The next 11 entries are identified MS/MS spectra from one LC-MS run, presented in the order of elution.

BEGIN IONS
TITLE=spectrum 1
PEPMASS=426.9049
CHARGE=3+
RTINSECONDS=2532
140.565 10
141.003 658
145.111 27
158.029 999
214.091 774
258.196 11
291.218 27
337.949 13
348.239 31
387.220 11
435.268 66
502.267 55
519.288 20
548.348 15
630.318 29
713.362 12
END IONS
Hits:
  [iTRAQ4plex]-IEDQTISGK[iTRAQ4plex] (confidence 0.90)
Theoretical neutral mass: 1277.7071 Da; Mass error: -11.1 ppm
Ion assignments:
m/z 145.111: tag ion
m/z 258.196: b1
m/z 291.218: y1
m/z 348.239: y2
m/z 435.268: y3
m/z 502.267: b3
m/z 548.348: y4
m/z 630.318: b4
m/z 713.362: b5-H2O

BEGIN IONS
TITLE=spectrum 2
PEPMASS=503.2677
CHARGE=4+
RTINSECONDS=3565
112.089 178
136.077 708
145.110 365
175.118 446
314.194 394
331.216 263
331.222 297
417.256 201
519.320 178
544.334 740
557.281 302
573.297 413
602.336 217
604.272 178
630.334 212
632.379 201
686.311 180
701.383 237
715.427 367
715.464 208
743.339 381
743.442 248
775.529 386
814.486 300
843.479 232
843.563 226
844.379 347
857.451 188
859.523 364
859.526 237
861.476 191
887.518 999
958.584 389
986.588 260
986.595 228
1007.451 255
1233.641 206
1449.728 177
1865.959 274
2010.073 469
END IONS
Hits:
  [iTRAQ4plex]-IFRPTQVYTGEQDRR (confidence 0.90)
Theoretical neutral mass: 2009.0565 Da; Mass error: -7.3 ppm
Ion assignments:
m/z 136.077: immonium Y
m/z 145.110: tag ion
m/z 175.118: y1
m/z 314.194: y2-NH3
m/z 331.222: y2
m/z 544.334: b3-NH3
m/z 557.281: y4-NH3
m/z 686.311: y5-NH3
m/z 743.339: y6-NH3
m/z 844.379: y7-NH3
m/z 859.526: a6
m/z 887.518: b6
m/z 986.588: b7
m/z 1007.451: y8-NH3
m/z 1449.728: y12

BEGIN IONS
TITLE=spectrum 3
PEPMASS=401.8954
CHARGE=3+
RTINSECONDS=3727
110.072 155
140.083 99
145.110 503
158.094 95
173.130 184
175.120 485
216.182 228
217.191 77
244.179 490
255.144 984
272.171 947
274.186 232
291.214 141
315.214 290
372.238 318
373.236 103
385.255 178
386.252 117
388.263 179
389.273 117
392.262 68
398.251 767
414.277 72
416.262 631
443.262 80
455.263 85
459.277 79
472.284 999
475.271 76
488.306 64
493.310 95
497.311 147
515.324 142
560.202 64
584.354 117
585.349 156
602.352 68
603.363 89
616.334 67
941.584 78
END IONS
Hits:
  [iTRAQ4plex]-SVSGIQVDVR (confidence 0.90)
Theoretical neutral mass: 1202.6741 Da; Mass error: -8.1 ppm
Ion assignments:
m/z 145.110: tag ion
m/z 158.094: y1-NH3
m/z 175.120: y1
m/z 274.186: y2
m/z 475.271: b4
m/z 616.334: y5

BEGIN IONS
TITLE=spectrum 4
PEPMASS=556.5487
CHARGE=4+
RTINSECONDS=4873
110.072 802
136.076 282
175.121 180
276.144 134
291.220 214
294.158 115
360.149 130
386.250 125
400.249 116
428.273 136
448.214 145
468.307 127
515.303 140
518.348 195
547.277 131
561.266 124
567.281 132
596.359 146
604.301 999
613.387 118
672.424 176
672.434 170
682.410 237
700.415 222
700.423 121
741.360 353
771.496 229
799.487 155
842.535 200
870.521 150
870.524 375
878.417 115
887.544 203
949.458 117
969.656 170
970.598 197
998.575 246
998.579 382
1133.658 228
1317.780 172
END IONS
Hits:
  [iTRAQ4plex]-LRAQSVAQYLAHHGVASDR (confidence 0.99)
Theoretical neutral mass: 2222.1790 Da; Mass error: -6.0 ppm
Ion assignments:
m/z 110.072: immonium H
m/z 136.076: immonium Y
m/z 175.121: y1
m/z 360.149: y3-NH3
m/z 400.249: b6++
m/z 448.214: y4
m/z 468.307: b3-NH3
m/z 547.277: y5
m/z 596.359: b4-NH3
m/z 604.301: y6
m/z 613.387: b4
m/z 672.424: a5
m/z 682.410: b5-H2O
m/z 700.423: b5
m/z 741.360: y7
m/z 771.496: a6
m/z 799.487: b6
m/z 870.524: b7
m/z 878.417: y8
m/z 949.458: y9
m/z 998.579: b8

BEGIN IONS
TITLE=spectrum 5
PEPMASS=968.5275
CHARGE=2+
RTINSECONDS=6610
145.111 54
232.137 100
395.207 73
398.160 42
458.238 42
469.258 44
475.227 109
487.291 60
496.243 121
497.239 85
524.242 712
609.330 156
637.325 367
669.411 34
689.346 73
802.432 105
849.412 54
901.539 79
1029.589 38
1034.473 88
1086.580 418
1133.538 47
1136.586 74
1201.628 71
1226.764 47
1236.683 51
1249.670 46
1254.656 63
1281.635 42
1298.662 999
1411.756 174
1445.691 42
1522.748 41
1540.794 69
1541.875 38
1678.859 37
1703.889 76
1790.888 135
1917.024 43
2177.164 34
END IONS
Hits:
  [iTRAQ4plex]-LTQSLITSSTAVQSLSR (confidence 0.90)
Theoretical neutral mass: 1935.0759 Da; Mass error: -18.3 ppm
Ion assignments:
m/z 145.111: tag ion
m/z 487.291: b3
m/z 669.411: b5-H2O
m/z 901.539: b7
m/z 1136.586: y11
m/z 1249.670: y12

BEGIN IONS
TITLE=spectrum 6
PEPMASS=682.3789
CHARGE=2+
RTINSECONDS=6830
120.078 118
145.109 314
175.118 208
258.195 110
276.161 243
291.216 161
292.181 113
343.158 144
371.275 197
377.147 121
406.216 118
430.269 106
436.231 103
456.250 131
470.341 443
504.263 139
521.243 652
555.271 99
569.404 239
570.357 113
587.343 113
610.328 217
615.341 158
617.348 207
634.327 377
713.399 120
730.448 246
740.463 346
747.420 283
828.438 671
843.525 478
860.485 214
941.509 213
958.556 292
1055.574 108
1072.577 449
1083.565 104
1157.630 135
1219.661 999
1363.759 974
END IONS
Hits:
  [iTRAQ4plex]-FNDLLLVETR (confidence 0.99)
Theoretical neutral mass: 1362.7629 Da; Mass error: -14.4 ppm
Ion assignments:
m/z 120.078: immonium F
m/z 145.109: tag ion
m/z 175.118: y1
m/z 276.161: y2
m/z 292.181: b1
m/z 343.158: NDL internal
m/z 406.216: b2
m/z 521.243: b3
m/z 617.348: y5
m/z 634.327: b4
m/z 730.448: y6
m/z 747.420: b5
m/z 843.525: y7
m/z 860.485: b6
m/z 941.509: y8-NH3
m/z 958.556: y8
m/z 1055.574: y9-NH3
m/z 1072.577: y9
m/z 1363.759: parent

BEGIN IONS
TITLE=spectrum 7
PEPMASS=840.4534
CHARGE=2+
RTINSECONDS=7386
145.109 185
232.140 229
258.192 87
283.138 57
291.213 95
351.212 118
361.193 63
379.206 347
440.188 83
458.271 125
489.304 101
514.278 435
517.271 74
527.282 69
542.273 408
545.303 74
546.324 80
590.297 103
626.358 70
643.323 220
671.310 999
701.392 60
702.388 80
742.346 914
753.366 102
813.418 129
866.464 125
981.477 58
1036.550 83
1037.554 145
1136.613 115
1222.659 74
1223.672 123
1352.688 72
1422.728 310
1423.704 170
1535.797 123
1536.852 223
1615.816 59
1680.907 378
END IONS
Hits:
  [iTRAQ4plex]-LAESVGLLYGPNFR (confidence 0.99)
Theoretical neutral mass: 1678.9164 Da; Mass error: -14.4 ppm
Ion assignments:
m/z 145.109: tag ion
m/z 258.192: b1
m/z 458.271: b3
m/z 545.303: b4
m/z 590.297: y5
m/z 626.358: b5-H2O
m/z 701.392: b6
m/z 753.366: y6
m/z 1036.550: y9
m/z 1222.659: y11
m/z 1422.728: y13

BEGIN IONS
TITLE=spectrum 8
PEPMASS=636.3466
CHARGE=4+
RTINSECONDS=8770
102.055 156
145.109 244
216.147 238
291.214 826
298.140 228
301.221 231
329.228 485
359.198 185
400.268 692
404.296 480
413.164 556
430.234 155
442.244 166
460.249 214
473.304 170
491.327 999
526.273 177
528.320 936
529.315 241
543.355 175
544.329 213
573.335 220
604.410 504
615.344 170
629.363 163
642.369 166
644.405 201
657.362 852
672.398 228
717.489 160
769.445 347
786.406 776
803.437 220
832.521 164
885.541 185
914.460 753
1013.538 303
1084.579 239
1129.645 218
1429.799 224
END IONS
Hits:
  [iTRAQ4plex]-AIAQEEQVALSEPAEDLLSLK[iTRAQ4plex] (confidence 0.99)
Theoretical neutral mass: 2541.3781 Da; Mass error: -8.2 ppm
Ion assignments:
m/z 102.055: immonium E
m/z 145.109: tag ion
m/z 216.147: b1
m/z 291.214: y1
m/z 298.140: EPA internal
m/z 329.228: b2
m/z 400.268: b3
m/z 404.296: y2
m/z 413.164: PAED internal
m/z 491.327: y3
m/z 528.320: b4
m/z 604.410: y4
m/z 657.362: b5
m/z 717.489: y5
m/z 786.406: b6
m/z 832.521: y6
m/z 914.460: b7
m/z 1013.538: b8
m/z 1084.579: b9
m/z 1129.645: y9

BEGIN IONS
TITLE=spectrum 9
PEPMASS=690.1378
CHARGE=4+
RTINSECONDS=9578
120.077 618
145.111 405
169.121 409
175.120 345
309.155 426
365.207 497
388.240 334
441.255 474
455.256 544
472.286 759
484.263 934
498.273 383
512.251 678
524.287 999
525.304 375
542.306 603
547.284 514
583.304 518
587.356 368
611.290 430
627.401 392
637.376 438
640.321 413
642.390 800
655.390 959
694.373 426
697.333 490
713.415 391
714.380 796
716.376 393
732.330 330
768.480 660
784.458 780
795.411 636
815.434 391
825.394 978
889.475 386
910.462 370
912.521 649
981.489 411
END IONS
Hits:
  [iTRAQ4plex]-APAGTLLPPVATQQGWLQAAGIPVTR (confidence 0.90)
Theoretical neutral mass: 2756.5459 Da; Mass error: -8.6 ppm
Ion assignments:
m/z 145.111: tag ion
m/z 175.120: y1
m/z 441.255: b4
m/z 455.256: y4-NH3
m/z 472.286: y4
m/z 524.287: b5-H2O
m/z 542.306: b5
m/z 637.376: b6-H2O
m/z 642.390: y6
m/z 655.390: b6
m/z 768.480: b7
m/z 784.458: y8
m/z 889.475: y17-H2O++
m/z 912.521: y9

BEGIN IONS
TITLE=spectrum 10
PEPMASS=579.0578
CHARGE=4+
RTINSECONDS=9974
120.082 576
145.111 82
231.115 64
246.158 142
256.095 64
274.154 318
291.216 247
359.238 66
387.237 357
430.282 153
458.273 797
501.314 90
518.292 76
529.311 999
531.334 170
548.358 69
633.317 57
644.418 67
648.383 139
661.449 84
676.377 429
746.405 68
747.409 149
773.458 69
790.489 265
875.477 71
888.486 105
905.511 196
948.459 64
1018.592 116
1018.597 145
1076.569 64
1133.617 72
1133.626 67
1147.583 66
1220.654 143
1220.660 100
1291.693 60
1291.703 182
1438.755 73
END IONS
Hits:
  [iTRAQ4plex]-ELAAFAQFASDLDEITRK[iTRAQ4plex] (confidence 0.99)
Theoretical neutral mass: 2312.2256 Da; Mass error: -10.1 ppm
Ion assignments:
m/z 120.082: immonium F
m/z 145.111: tag ion
m/z 246.158: a1
m/z 274.154: b1
m/z 291.216: y1
m/z 359.238: a2
m/z 387.237: b2
m/z 430.282: a3
m/z 458.273: b3
m/z 501.314: a4
m/z 529.311: b4
m/z 531.334: y3-NH3
m/z 548.358: y3
m/z 644.418: y4-NH3
m/z 648.383: a5
m/z 661.449: y4
m/z 676.377: b5
m/z 747.409: b6
m/z 773.458: y5-NH3
m/z 790.489: y5
m/z 875.477: b7
m/z 888.486: y6-NH3
m/z 905.511: y6
m/z 1018.597: y7
m/z 1076.569: b9-NH3
m/z 1133.626: y8
m/z 1220.660: y9
m/z 1291.693: y10
m/z 1438.755: y11

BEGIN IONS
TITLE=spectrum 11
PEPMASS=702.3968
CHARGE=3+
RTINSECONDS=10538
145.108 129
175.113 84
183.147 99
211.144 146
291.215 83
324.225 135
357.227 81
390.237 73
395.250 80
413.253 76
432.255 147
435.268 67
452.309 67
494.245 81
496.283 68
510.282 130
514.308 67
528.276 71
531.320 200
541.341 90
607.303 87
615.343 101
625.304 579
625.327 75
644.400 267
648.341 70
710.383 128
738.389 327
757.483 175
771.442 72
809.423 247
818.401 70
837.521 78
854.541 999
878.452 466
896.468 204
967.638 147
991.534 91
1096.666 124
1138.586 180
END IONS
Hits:
  [iTRAQ4plex]-HLDDLASLELPLLVGLSR (confidence 0.99)
Theoretical neutral mass: 2104.2014 Da; Mass error: -15.6 ppm
Ion assignments:
m/z 145.108: tag ion
m/z 183.147: LP-CO internal
m/z 211.144: LP internal
m/z 324.225: LPL internal
m/z 357.227: y3-H2O
m/z 395.250: b2
m/z 432.255: y4
m/z 510.282: b3
m/z 531.320: y5
m/z 607.303: b4-H2O
m/z 625.304: b4
m/z 644.400: y6
m/z 738.389: b5
m/z 757.483: y7
m/z 809.423: b6
m/z 837.521: y8-NH3
m/z 854.541: y8
m/z 878.452: b7-H2O
m/z 896.468: b7
m/z 967.638: y9
m/z 991.534: b8-H2O
m/z 1096.666: y10
m/z 1138.586: b9

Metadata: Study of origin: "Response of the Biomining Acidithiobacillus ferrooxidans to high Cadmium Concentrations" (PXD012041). The sample analysed here came from Acidithiobacillus ferrooxidans ATCC 53993. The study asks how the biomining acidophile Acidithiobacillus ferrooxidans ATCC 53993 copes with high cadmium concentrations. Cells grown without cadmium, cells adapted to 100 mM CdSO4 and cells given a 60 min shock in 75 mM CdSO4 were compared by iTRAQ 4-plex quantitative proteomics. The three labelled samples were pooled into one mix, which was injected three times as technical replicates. Recorded for this sample: strain: ATCC 53993; material: cells; itraq mix: control (114), adapted to 100 mM CdSO4 (115), 60 min shock in 75 mM CdSO4 (116). The peptides result from digestion with trypsin. Instrument = TripleTOF 5600.